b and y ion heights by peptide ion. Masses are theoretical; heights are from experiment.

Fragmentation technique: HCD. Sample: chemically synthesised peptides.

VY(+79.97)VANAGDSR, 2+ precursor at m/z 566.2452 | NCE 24
175.119=2.00 "y1+" / 262.151=36.01 "y2+"
343.105=100.00 "b2+" / 377.178=3.00 "y3+"
395.196=1.00 "y8++" / 434.199=30.00 "y4+"
442.174=46.00 "b3+" / 505.237=26.00 "y5+"
513.211=28.00 "b4+" / 516.711=2.00 "y9++"
619.279=40.99 "y6+" / 627.254=11.00 "b5+"
690.317=58.01 "y7+" / 698.291=11.00 "b6+"
789.385=75.98 "y8+" / 870.339=6.00 "b8+"
1032.415=16.00 "y9+"

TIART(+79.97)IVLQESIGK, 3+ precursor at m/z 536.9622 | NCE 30
147.113=17.00 "y1+" / 204.134=23.00 "y2+"
215.139=22.00 "b2+" / 317.218=6.00 "y3+"
331.179=4.00 "y6++" / 387.721=14.00 "y7++"
533.293=31.01 "y5+" / 623.291=9.00 "b5+"
661.352=58.01 "y6+" / 662.355=20.00 "y11++"
697.874=100.00 "y12++" / 736.375=10.00 "b6+"
754.416=7.00 "y13++" / 774.436=73.00 "y7+"
835.444=39.99 "b7+" / 873.504=8.00 "y8+"
948.528=10.00 "b8+"

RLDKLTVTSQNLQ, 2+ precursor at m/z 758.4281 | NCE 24
147.076=24.00 "y1+" / 260.160=18.99 "y2+"
270.192=3.00 "b2+" / 374.203=11.00 "y3+"
385.219=13.00 "b3+" / 502.262=5.00 "y4+"
513.314=6.00 "b4+" / 571.830=5.00 "b10++"
589.294=8.00 "y5+" / 626.398=14.00 "b5+"
628.852=50.98 "b11++" / 685.394=100.00 "b12++"
690.342=16.00 "y6+" / 727.446=10.00 "b6+"
789.410=5.00 "y7+" / 826.515=27.00 "b7+"
890.458=4.00 "y8+" / 927.562=11.00 "b8+"
1003.542=1.00 "y9+" / 1014.594=5.00 "b9+"
1131.637=3.00 "y10+" / 1142.653=12.00 "b10+"
1256.696=11.00 "b11+" / 1369.780=8.00 "b12+"

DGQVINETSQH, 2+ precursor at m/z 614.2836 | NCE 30
156.077=14.00 "y1+" / 173.056=14.00 "b2+"
284.135=5.00 "y2+" / 301.114=100.00 "b3+"
371.167=15.00 "y3+" / 400.183=50.00 "b4+"
472.215=20.00 "y4+" / 513.267=7.00 "b5+"
528.259=3.00 "y9++" / 601.258=14.00 "y5+"
715.301=79.00 "y6+" / 756.352=2.00 "b7+"
828.385=89.99 "y7+" / 927.453=39.99 "y8+"

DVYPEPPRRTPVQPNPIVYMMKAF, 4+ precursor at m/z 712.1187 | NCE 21
166.086=15.38 "y1+" / 215.103=23.07 "b2+"
395.685=23.07 "y6++" / 445.219=7.69 "y7++"
496.259=7.69 "y4+" / 582.969=53.86 "b15+++"
615.320=30.76 "b16+++" / 627.299=23.07 "y5+"
653.015=23.07 "b17+++" / 686.037=15.38 "b18+++"
768.402=7.69 "b13++" / 790.363=53.86 "y6+"
823.436=30.76 "y21+++" / 873.950=100.00 "b15++"
877.791=53.86 "y22+++" / 889.431=61.52 "y7+"
894.129=15.38 "b23+++" / 979.018=46.14 "b17++"
1028.552=30.76 "b18++"

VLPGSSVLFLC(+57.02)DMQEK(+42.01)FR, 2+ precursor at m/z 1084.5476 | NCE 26
175.119=2.00 "y1+" / 213.160=1.00 "b2+"
322.187=3.00 "y2+" / 492.293=3.00 "y3+"
541.298=7.00 "b6+" / 621.336=2.00 "y4+"
640.366=5.00 "b7+" / 749.394=2.00 "y5+"
753.451=4.00 "b8+" / 880.435=3.00 "y6+"
900.519=1.00 "b9+" / 978.471=100.00 "y16++"
995.461=3.00 "y7+" / 1013.603=2.00 "b10+"
1035.013=4.00 "y17++" / 1155.492=16.00 "y8+"
1268.576=17.00 "y9+" / 1415.645=18.01 "y10+"
1528.729=12.00 "y11+" / 1627.797=1.00 "y12+"

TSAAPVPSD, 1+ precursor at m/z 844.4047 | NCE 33
260.124=16.00 "b3+" / 318.130=100.00 "y3+"
331.161=18.99 "b4+" / 428.214=15.00 "b5+"
514.251=12.00 "y5+" / 527.282=15.00 "b6+"

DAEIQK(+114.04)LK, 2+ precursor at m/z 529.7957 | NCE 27
147.113=25.00 "y1+" / 187.071=60.99 "b2+"
260.197=14.00 "y2+" / 316.114=99.02 "b3+"
372.242=8.00 "y5++" / 429.198=10.00 "b4+"
436.764=11.00 "y6++" / 472.282=8.00 "y7++"
502.335=42.99 "y3+" / 557.257=5.00 "b5+"
630.393=100.00 "y4+" / 743.477=91.02 "y5+"
799.394=5.00 "b6+" / 872.520=60.01 "y6+"
912.479=8.00 "b7+"

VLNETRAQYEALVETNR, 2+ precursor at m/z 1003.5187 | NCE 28
175.119=35.01 "y1+" / 213.160=8.00 "b2+"
289.162=7.00 "y2+" / 327.203=6.00 "b3+"
390.210=47.00 "y3+" / 519.252=16.00 "y4+"
557.293=5.00 "b5+" / 602.801=4.00 "b10++"
618.321=12.00 "y5+" / 638.320=18.01 "b11++"
694.862=6.00 "b12++" / 713.394=11.00 "b6+"
725.376=7.00 "y12++" / 731.405=9.00 "y6+"
775.900=100.00 "y13++" / 802.442=40.99 "y7+"
808.918=3.00 "b14++" / 840.421=5.00 "y14++"
897.442=3.00 "y15++" / 912.490=8.00 "b8+"
931.484=14.00 "y8+" / 1075.553=4.00 "b9+"
1094.548=15.00 "y9+" / 1204.596=27.00 "b10+"
1222.606=12.00 "y10+" / 1275.633=10.00 "b11+"
1293.643=22.00 "y11+" / 1388.717=12.00 "b12+"
1487.785=13.00 "b13+" / 1616.828=27.00 "b14+"
1831.918=9.00 "b16+"

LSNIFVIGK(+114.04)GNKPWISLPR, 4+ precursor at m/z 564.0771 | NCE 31
175.119=6.00 "y1+" / 201.123=23.00 "b2+"
272.172=8.00 "y2+" / 315.166=24.00 "b3+"
385.256=4.00 "y3+" / 428.250=6.00 "b4+"
434.756=8.00 "y7++" / 470.605=7.00 "y11+++"
472.288=22.00 "y4+" / 489.612=10.00 "y12+++"
498.803=4.00 "y8++" / 527.307=15.00 "y13+++"
555.825=3.00 "y9++" / 560.330=3.00 "y14+++"
575.319=9.00 "b5+" / 584.335=23.00 "y10++"
585.372=11.00 "y5+" / 609.353=11.00 "y15+++"
647.047=4.00 "y16+++" / 674.387=10.00 "b6+"
705.404=13.00 "y11++" / 714.072=6.00 "y18+++"
733.915=100.00 "y12++" / 771.451=6.00 "y6+"
790.457=75.98 "y13++" / 839.991=49.00 "y14++"
868.504=29.00 "y7+" / 913.525=75.00 "y15++"
970.067=5.00 "y16++" / 1167.663=4.00 "y10+"

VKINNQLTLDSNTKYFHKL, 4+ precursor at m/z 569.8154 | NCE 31
228.171=18.01 "b2+" / 260.197=27.00 "y2+"
285.174=11.00 "b5++" / 341.255=5.00 "b3+"
349.203=18.01 "b6++" / 397.256=11.00 "y3+"
405.745=2.00 "b7++" / 455.298=5.00 "b4+"
456.269=7.00 "b8++" / 468.769=1.00 "y7++"
489.593=3.00 "y12+++" / 525.790=5.00 "y8++"
544.324=6.00 "y4+" / 569.306=24.00 "y9++"
569.974=12.00 "y14+++" / 570.325=87.99 "b10++"
626.820=56.98 "y10++" / 627.335=35.01 "b16+++"
683.362=47.00 "y11++" / 697.399=32.01 "b6+"
707.388=10.00 "y5+" / 715.720=3.00 "b18+++"
721.386=7.00 "b13++" / 726.395=10.00 "y18+++"
733.886=100.00 "y12++" / 790.428=23.00 "y13++"
810.483=5.00 "b7+" / 835.482=3.00 "y6+"
911.531=3.00 "b8+" / 936.530=3.00 "y7+"
968.500=2.00 "y16++" / 1050.573=2.00 "y8+"
1137.605=3.00 "y9+" / 1252.632=4.00 "y10+"

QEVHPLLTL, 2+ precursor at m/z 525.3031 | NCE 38
132.102=71.78 "y1+" / 233.150=100.00 "y2+"
258.108=16.66 "b2+" / 296.148=5.13 "b5++"
346.234=2.56 "y3+" / 352.690=6.41 "b6++"
357.177=17.94 "b3+" / 494.236=44.87 "b4+"
556.370=6.41 "y5+" / 591.289=10.25 "b5+"
704.373=20.51 "b6+" / 817.457=8.97 "b7+"
918.504=1.28 "b8+"

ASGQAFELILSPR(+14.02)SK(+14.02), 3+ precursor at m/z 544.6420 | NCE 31
159.076=26.00 "b2+" / 301.685=4.00 "y5++"
344.156=9.00 "b4+" / 358.227=7.00 "y6++"
414.769=12.00 "y7++" / 415.194=3.00 "b5+"
471.311=21.00 "y8++" / 515.330=14.00 "y4+"
535.832=29.00 "y9++" / 602.362=37.01 "y5+"
609.366=66.99 "y10++" / 644.885=100.00 "y11++"
708.914=12.00 "y12++" / 715.446=52.98 "y6+"
737.425=68.02 "y13++" / 780.941=30.00 "y14++"
828.530=29.00 "y7+" / 941.614=17.00 "y8+"
1070.657=12.00 "y9+" / 1217.725=5.00 "y10+"
1288.762=2.00 "y11+"